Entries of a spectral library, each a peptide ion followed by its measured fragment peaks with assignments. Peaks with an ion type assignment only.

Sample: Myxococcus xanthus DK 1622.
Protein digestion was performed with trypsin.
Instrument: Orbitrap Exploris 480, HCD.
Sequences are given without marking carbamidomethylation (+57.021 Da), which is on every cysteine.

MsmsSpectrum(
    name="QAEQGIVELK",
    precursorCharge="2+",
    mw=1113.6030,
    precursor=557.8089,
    x=np.array([258.109, 260.197, 270.182, 297.120, 311.137, 312.118, 315.130, 329.146, 342.203, 371.230, 384.735, 389.240, 399.225, 428.217, 439.195, 440.180, 449.749, 488.309, 496.215, 497.199, 548.805, 601.394, 609.299, 658.415, 708.369, 709.358, 768.459, 769.447, 786.473, 837.411, 897.507, 915.516, 950.496, 986.554]),
    relInt=np.array([0.04, 0.43, 0.03, 0.03, 0.08, 0.14, 0.03, 0.14, 0.02, 0.17, 0.07, 0.22, 0.05, 0.03, 0.04, 0.06, 0.04, 0.38, 0.04, 0.21, 1.00, 0.08, 0.11, 0.52, 0.09, 0.04, 0.04, 0.17, 0.16, 0.25, 0.06, 0.27, 0.06, 0.10]),
    label=["internal EQ", "y2+", "internal GIV", "internal EQG-H2O", "b3-H2O+", "b3-NH3+", "internal EQG", "b3+", "internal IVE", "y3-H2O+", "y7-H2O++", "y3+", "internal GIVE", "internal EQGI", "b4-H2O+", "b4-NH3+", "y8-NH3++", "y4+", "b5-H2O+", "b5-NH3+", "prec-H2O++", "y5+", "b6-H2O+", "y6+", "b7-H2O+", "b7-NH3+", "y7-H2O+", "y7-NH3+", "y7+", "b8-H2O+", "y8-H2O+", "y8+", "b9-H2O+", "y9+"]
)
Posterior probability: 99%

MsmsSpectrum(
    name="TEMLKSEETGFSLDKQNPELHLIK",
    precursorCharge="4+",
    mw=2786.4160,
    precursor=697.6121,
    x=np.array([260.198, 362.138, 425.265, 603.329, 610.367, 623.425, 667.874, 693.355, 724.420, 759.432, 767.933, 771.742, 819.394, 841.465, 849.522, 853.125, 869.979, 870.480, 920.498, 948.438, 963.574, 1091.612, 1093.068, 1106.502]),
    relInt=np.array([0.14, 0.30, 0.33, 0.65, 0.14, 0.14, 0.20, 0.31, 0.30, 0.18, 1.00, 0.29, 0.15, 0.41, 0.44, 0.47, 0.46, 0.54, 0.23, 0.21, 0.17, 0.15, 0.22, 0.24]),
    label=["y2+", "b3+", "y7++", "b5+", "y10++", "y5+", "y11++", "prec-NH3++++", "y12++", "y13-NH3++", "y13++", "y20+++", "b7+", "y14++", "y7+", "y22+++", "y15++", "y15++ M+1", "y16++", "b8+", "y8+", "y9+", "y19++", "b10+"]
)
Posterior probability: 99%

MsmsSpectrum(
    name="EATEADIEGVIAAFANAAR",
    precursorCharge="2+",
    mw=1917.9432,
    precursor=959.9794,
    x=np.array([284.125, 302.137, 413.167, 431.171, 484.207, 599.229, 617.246, 649.341, 712.313, 720.380, 730.327, 791.412, 904.499, 1003.579, 1015.451, 1060.594, 1189.638, 1302.715, 1417.752, 1488.793]),
    relInt=np.array([0.14, 0.20, 0.15, 0.13, 0.16, 0.21, 0.23, 0.20, 0.14, 0.35, 0.13, 0.63, 0.83, 0.14, 0.11, 0.75, 1.00, 0.22, 0.31, 0.17]),
    label=["b3-H2O+", "b3+", "b4-H2O+", "b4+", "b5-H2O+", "b6-H2O+", "b6+", "y6+", "b7-H2O+", "y7+", "b7+", "y8+", "y9+", "y10+", "b10+", "y11+", "y12+", "y13+", "y14+", "y15+"]
)
Posterior probability: 99%

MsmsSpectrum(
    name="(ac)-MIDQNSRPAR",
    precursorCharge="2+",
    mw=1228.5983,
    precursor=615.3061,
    x=np.array([287.141, 293.673, 326.182, 343.208, 350.696, 357.175, 402.168, 405.721, 406.215, 414.725, 463.725, 472.240, 482.282, 520.266, 528.780, 569.314, 606.302, 606.797, 683.359, 700.389, 811.418, 828.441, 870.373, 887.404, 926.445, 943.467, 1027.501, 1039.525, 1055.492]),
    relInt=np.array([0.06, 0.03, 0.05, 0.25, 0.01, 0.02, 0.03, 0.05, 0.09, 1.00, 0.04, 0.05, 0.02, 0.03, 0.05, 0.06, 0.14, 0.19, 0.09, 0.01, 0.07, 0.02, 0.01, 0.14, 0.22, 0.03, 0.06, 0.06, 0.09]),
    label=["b2+", "y5++", "y3-NH3+", "y3+", "y6++", "internal IDQ", "b3+", "y7-H2O++", "y7-NH3++", "y7++", "y8-NH3++", "y8++", "y4-NH3+", "y9-NH3++", "y9++", "y5-NH3+", "prec-H2O++", "prec-NH3++", "y6-NH3+", "y6+", "y7-NH3+", "y7+", "b7-NH3+", "b7+", "y8-NH3+", "y8+", "a9+", "y9-NH3+", "b9+"]
)
Posterior probability: 99%

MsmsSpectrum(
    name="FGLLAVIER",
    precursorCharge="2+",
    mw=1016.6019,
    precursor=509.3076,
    x=np.array([284.199, 304.161, 318.181, 350.718, 417.248, 516.315, 587.352, 700.435, 813.518, 870.536]),
    relInt=np.array([0.04, 0.06, 0.31, 0.05, 0.13, 0.33, 1.00, 0.68, 0.13, 0.40]),
    label=["internal GLL", "y2+", "b3+", "y6++", "y3+", "y4+", "y5+", "y6+", "y7+", "y8+"]
)
Posterior probability: 99%